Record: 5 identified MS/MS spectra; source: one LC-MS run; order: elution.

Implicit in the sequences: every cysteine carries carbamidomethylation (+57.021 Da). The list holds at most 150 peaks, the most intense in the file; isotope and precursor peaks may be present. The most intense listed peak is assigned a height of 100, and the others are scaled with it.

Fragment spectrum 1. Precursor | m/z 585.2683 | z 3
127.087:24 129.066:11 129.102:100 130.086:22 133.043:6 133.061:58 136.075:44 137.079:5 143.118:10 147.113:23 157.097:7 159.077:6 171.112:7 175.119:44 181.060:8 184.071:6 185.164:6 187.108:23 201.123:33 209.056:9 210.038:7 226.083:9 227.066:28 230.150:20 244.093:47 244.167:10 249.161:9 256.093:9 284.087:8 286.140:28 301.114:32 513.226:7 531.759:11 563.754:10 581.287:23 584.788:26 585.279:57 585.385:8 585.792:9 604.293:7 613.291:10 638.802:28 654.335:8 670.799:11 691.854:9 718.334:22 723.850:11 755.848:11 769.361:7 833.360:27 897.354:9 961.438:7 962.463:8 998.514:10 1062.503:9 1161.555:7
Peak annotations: 175.119 -> y1 +R, 897.354 -> y7, 513.226 -> y8(2+) +K, 563.754 -> y9(2+) +T, 613.291 -> y10(2+) +V, 670.799 -> y11(2+) +D, 755.848 -> y13(2+) +GI, 244.093 -> b2 +DQ, 301.114 -> b3 +G, 833.360 -> y7-CH4SO, 1062.503 -> y9-CH4SO, 581.287 -> y10-CH4SO(2+), 638.802 -> y11-CH4SO(2+), 718.334 -> y12-H2O(2+), 723.850 -> y13-CH4SO(2+), 226.083 -> b2-H2O, 227.066 -> b2-NH3, 284.087 -> b3-NH3, 286.140 -> internal GID
Call: DQGIDVTKDNM[Oxidation]AM[Oxidation]QR (confidence 99%)

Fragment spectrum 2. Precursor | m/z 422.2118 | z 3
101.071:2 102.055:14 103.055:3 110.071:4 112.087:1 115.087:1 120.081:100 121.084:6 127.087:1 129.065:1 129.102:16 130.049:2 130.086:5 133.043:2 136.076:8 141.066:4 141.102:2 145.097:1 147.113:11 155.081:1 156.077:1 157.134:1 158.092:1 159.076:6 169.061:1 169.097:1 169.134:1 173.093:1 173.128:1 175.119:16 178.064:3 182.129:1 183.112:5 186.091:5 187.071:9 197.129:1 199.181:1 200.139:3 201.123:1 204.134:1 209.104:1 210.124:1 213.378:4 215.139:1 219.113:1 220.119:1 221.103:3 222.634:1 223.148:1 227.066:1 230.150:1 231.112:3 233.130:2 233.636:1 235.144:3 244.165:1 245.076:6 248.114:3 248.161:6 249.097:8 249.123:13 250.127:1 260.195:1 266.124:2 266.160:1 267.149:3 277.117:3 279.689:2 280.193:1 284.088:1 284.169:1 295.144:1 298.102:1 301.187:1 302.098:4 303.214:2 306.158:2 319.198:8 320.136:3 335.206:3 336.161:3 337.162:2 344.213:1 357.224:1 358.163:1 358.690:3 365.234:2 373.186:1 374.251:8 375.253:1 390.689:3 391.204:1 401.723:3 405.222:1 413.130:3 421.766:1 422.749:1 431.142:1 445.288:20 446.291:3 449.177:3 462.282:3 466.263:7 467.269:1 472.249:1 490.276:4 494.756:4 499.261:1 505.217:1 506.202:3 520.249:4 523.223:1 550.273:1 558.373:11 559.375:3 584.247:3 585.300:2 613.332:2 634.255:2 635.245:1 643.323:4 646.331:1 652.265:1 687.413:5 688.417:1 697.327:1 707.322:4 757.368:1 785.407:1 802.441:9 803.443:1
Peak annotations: 175.119 -> y1 +R, 303.214 -> y2 +K, 374.251 -> y3 +A, 445.288 -> y4 +A, 223.148 -> y4(2+), 558.373 -> y5 +L, 279.689 -> y5(2+), 687.413 -> y6 +E, 344.213 -> y6(2+), 802.441 -> y7 +D, 401.723 -> y7(2+), 494.756 -> y9(2+) +GE, 373.186 -> y10(3+) +E, 277.117 -> b2 +FE, 158.092 -> y1-NH3, 357.224 -> y3-NH3, 335.206 -> y6-H2O(2+), 785.407 -> y7-NH3, 550.273 -> y10-H2O(2+), 249.123 -> a2, 159.076 -> internal EG-CO, 169.061 -> internal EG-H2O, 187.071 -> internal EG, 200.139 -> internal AK, 227.066 -> internal ED-H2O, 245.076 -> internal ED, 284.088 -> internal GED-H2O, 302.098 -> internal GED, 358.163 -> internal DEL, 431.142 -> internal EGED, 102.055 -> imm. E, 112.087 -> imm. R-NH3, 120.081 -> imm. F, 121.084 -> imm. F+i, 250.127 -> a2+i, 280.193 -> y5(2+)+i, 375.253 -> y3+i, 446.291 -> y4+i, 559.375 -> y5+i, 688.417 -> y6+i, 803.443 -> y7+i
Call: FEGEDELAAKR (confidence 99%)

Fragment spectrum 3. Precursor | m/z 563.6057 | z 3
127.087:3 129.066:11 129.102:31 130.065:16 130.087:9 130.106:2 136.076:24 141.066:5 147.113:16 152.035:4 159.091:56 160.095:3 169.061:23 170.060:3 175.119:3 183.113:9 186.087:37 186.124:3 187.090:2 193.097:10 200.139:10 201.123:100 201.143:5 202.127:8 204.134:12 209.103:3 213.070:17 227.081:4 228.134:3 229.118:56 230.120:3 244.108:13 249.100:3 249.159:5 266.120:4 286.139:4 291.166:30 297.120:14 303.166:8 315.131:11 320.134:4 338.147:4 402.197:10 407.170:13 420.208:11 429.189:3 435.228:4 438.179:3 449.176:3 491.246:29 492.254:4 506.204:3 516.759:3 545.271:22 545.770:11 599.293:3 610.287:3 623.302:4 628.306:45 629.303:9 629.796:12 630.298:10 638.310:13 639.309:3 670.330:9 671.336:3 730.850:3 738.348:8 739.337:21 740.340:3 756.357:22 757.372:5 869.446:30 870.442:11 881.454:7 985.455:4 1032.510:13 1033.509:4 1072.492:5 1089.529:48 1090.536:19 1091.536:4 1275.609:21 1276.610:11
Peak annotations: 147.113 -> y1 +K, 204.134 -> y2 +G, 291.166 -> y3 +S, 420.208 -> y4 +E, 491.246 -> y5 +A, 628.306 -> y6 +H, 756.357 -> y7 +Q, 869.446 -> y8 +I, 435.228 -> y8(2+), 1032.510 -> y9 +Y, 516.759 -> y9(2+), 1089.529 -> y10 +G, 545.271 -> y10(2+), 1275.609 -> y11 +W, 638.310 -> y11(2+), 730.850 -> y13(2+) +GQ, 229.118 -> b2 +VE, 286.139 -> b3 +G, 129.102 -> y1-H2O, 130.087 -> y1-NH3, 186.124 -> y2-H2O, 402.197 -> y4-H2O, 738.348 -> y7-H2O, 739.337 -> y7-NH3, 629.796 -> y11-NH3(2+), 201.123 -> a2, 186.087 -> internal GQ, 209.103 -> internal HA, 244.108 -> internal WG, 297.120 -> internal EGQ-H2O, 315.131 -> internal EGQ, 320.134 -> internal HAE-H2O, 338.147 -> internal HAE, 407.170 -> internal WGY, 429.189 -> internal GQWG, 136.076 -> imm. Y, 159.091 -> imm. W, 130.106 -> y1-H2O+i, 160.095 -> imm. W+i, 187.090 -> internal GQ+i, 202.127 -> a2+i, 230.120 -> b2+i, 492.254 -> y5+i, 545.770 -> y10(2+)+i, 630.298 -> y11-NH3(2+)+i, 740.340 -> y7-NH3+i, 870.442 -> y8+i, 1033.509 -> y9+i, 1090.536 -> y10+i, 1091.536 -> y10+2i, 1276.610 -> y11+i
Call: VEGQWGYIQHAESGK (confidence 99%)

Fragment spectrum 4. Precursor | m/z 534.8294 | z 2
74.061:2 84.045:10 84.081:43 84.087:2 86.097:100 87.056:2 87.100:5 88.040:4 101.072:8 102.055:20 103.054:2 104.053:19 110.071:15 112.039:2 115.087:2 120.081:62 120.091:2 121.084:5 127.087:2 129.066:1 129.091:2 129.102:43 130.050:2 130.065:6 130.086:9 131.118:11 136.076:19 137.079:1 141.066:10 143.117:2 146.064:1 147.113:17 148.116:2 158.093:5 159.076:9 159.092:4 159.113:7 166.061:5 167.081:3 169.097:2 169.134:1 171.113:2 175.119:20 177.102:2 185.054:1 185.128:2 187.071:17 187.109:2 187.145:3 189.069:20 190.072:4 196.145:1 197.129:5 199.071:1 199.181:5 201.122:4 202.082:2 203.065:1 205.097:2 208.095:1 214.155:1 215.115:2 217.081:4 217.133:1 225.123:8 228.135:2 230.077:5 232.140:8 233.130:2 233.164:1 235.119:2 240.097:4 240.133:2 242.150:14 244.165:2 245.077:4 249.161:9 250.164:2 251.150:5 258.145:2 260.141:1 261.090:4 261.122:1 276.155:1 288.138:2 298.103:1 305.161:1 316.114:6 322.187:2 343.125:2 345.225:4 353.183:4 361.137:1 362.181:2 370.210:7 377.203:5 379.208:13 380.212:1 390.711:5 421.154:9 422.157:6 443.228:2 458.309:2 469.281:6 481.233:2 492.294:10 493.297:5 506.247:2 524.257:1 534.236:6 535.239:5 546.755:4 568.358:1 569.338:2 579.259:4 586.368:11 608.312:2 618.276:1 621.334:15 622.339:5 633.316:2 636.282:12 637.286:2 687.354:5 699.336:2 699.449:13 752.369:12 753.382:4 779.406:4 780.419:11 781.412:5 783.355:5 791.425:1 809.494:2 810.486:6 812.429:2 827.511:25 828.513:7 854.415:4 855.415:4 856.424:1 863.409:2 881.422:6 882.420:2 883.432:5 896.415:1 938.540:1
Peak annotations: 175.119 -> y1 +R, 232.140 -> y2 +G, 345.225 -> y3 +L, 458.309 -> y4 +L, 586.368 -> y5 +Q, 699.449 -> y6 +I, 827.511 -> y7 +Q, 242.150 -> b2 +IQ, 370.210 -> b3 +Q, 158.093 -> y1-NH3, 215.115 -> y2-NH3, 569.338 -> y5-NH3, 810.486 -> y7-NH3, 938.540 -> y8-NH3, 225.123 -> b2-NH3, 353.183 -> b3-NH3, 214.155 -> a2, 84.045 -> imm. Q-NH3, 86.097 -> imm. L/I, 101.072 -> imm. Q, 87.100 -> imm. L/I+i, 828.513 -> y7+i
Call: IQQIQLLGR (confidence 99%)
Probable co-eluting peptide: ADEMELGFR (2+, m/z 534.25): 187.071 -> b2, 316.114 -> b3, 322.187 -> y2, 379.208 -> y3, 492.294 -> y4, 621.334 -> y5, 881.422 -> y7

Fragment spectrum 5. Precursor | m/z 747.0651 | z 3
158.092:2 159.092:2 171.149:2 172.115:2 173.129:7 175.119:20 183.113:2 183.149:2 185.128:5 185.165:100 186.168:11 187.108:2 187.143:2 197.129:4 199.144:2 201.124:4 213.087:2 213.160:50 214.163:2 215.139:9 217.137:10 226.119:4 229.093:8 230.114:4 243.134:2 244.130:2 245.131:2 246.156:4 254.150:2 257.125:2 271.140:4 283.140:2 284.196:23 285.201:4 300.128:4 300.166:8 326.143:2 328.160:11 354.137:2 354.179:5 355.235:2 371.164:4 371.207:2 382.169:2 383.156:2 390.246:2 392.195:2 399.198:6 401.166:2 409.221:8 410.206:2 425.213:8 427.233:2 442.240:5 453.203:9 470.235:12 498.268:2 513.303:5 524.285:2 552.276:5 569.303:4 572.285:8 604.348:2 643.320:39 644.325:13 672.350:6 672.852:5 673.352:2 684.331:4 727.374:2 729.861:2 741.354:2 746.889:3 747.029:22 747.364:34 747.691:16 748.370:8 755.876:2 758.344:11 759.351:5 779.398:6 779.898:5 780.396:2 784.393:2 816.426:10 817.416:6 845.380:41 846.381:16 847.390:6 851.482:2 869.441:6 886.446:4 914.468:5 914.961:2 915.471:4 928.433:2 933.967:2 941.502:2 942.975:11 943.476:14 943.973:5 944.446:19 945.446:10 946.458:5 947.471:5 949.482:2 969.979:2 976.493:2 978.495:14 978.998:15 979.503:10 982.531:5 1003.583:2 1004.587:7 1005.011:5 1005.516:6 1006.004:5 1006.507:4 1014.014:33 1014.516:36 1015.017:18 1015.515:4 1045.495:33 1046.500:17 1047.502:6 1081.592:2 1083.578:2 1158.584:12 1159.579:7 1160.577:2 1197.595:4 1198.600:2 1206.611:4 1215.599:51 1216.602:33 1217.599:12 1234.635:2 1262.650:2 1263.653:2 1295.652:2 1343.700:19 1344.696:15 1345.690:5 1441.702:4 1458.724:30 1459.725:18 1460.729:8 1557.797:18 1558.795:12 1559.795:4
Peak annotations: 175.119 -> y1 +R, 246.156 -> y2 +A, 409.221 -> y3 +Y, 572.285 -> y4 +Y, 643.320 -> y5 +A, 758.344 -> y6 +D, 845.380 -> y7 +S, 944.446 -> y8 +V, 1045.495 -> y9 +T, 1158.584 -> y10 +L, 1215.599 -> y11 +G, 1343.700 -> y12 +K, 672.350 -> y12(2+), 1458.724 -> y13 +D, 729.861 -> y13(2+), 1557.797 -> y14 +V, 779.398 -> y14(2+), 914.468 -> y17(2+) +GNV, 942.975 -> y18(2+) +G, 978.495 -> y19(2+) +A, 1014.014 -> y20(2+) +A, 213.160 -> b2 +VI, 284.196 -> b3 +A, 355.235 -> b4 +A, 1081.592 -> b12, 158.092 -> y1-NH3, 392.195 -> y3-NH3, 371.164 -> y6-NH3(2+), 1197.595 -> y11-H2O, 1441.702 -> y13-NH3, 933.967 -> y18-H2O(2+), 969.979 -> y19-NH3(2+), 1005.011 -> y20-H2O(2+), 185.165 -> a2, 171.149 -> internal VV-CO, 173.129 -> internal TV-CO, 183.113 -> internal TV-H2O, 185.128 -> internal IA, 187.108 -> internal VS, 187.143 -> internal LT-CO, 197.129 -> internal LT-H2O, 199.144 -> internal VV, 201.124 -> internal TV, 215.139 -> internal LT, 229.093 -> internal GGN, 244.130 -> internal DK, 257.125 -> internal AAGG, 271.140 -> internal GNV, 300.128 -> internal AGGN, 328.160 -> internal GGNV, 186.168 -> a2+i, 214.163 -> b2+i, 285.201 -> b3+i, 644.325 -> y5+i, 672.852 -> y12(2+)+i, 673.352 -> y12(2+)+2i, 759.351 -> y6+i, 779.898 -> y14(2+)+i, 780.396 -> y14(2+)+2i, 846.381 -> y7+i, 847.390 -> y7+2i, 943.476 -> y18(2+)+i, 943.973 -> y18(2+)+2i, 945.446 -> y8+i, 946.458 -> y8+2i, 978.998 -> y19(2+)+i, 979.503 -> y19(2+)+2i, 1005.516 -> y20-H2O(2+)+i, 1014.516 -> y20(2+)+i, 1015.017 -> y20(2+)+2i, 1015.515 -> y20(2+)+3i, 1046.500 -> y9+i, 1047.502 -> y9+2i, 1159.579 -> y10+i, 1160.577 -> y10+2i, 1198.600 -> y11-H2O+i, 1216.602 -> y11+i, 1217.599 -> y11+2i, 1344.696 -> y12+i, 1345.690 -> y12+2i, 1459.725 -> y13+i, 1460.729 -> y13+2i, 1558.795 -> y14+i, 1559.795 -> y14+2i
Call: VIAAGGNVVDKGLTVSDAYYAR (confidence 99%)

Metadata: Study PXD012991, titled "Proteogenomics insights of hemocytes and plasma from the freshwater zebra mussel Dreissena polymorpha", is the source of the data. The sample originates from Dreissena polymorpha. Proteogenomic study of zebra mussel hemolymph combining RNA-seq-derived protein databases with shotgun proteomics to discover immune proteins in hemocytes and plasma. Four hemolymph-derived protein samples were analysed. The protein sample was treated with trypsin for digestion. The instrument used was Q Exactive.